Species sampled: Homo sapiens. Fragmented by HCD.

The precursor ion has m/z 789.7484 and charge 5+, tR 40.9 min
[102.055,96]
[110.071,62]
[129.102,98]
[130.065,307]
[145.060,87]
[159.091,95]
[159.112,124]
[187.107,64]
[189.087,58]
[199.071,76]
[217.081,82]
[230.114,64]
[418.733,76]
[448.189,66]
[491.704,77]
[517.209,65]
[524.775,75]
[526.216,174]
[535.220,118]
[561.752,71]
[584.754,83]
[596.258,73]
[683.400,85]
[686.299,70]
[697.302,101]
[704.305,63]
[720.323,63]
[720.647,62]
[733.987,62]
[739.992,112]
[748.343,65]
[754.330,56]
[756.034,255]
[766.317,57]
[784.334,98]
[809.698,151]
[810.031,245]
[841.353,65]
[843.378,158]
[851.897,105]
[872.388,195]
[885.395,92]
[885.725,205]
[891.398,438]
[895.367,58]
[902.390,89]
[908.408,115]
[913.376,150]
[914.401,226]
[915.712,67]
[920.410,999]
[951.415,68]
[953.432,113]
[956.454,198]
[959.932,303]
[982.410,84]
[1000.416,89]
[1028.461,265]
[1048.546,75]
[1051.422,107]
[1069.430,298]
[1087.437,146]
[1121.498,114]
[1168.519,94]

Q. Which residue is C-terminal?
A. The residue is asparagine (N).

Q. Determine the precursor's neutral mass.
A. Applying (m/z − 1.00728) × 5 yields 3943.706 Da.

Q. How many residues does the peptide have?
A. Residues: 39.

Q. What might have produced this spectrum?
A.
- GSAGHWTSESSVSGSTGQWHSESGSFRPDSPGSGNARPN (0.99)

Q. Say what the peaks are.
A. 920.41 y27+++, 891.40 y26+++, 959.93 y19++, 1069.43 b11-H2O, 1028.46 y20++, 810.03 y23+++ isotope, 956.45 y10, 872.39 y25+++, 843.38 y24+++, 809.70 y23+++, 913.38 b9, 1087.44 b11, 159.11 int SV-CO, 535.22 b11-H2O++, 1121.50 y21++, 953.43 y28+++, 851.90 y17++, 697.30 b7, 784.33 b8, 102.06 imm(E), 159.09 imm(W), 1168.52 y12, 1000.42 b10, 145.06 b2, 584.75 b12-H2O++, 217.08 int SE, 491.70 b10-H2O++, 199.07 int SE-H2O, 596.26 b6, 951.42 y19-NH3++, 448.19 b9-H2O++, 187.11 int SV, 230.11 y2, 110.07 imm(H), 895.37 b9-H2O, 189.09 int TS, 766.32 b8-H2O

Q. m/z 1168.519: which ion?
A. Peak m/z 1168.519 -> y12: the last 12 residues (PDSPGSGNARPN), charge 1+.

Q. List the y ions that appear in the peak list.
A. y2, y10, y12, y17, y19, y20, y21, y23, y24, y25, y26, y27 and y28.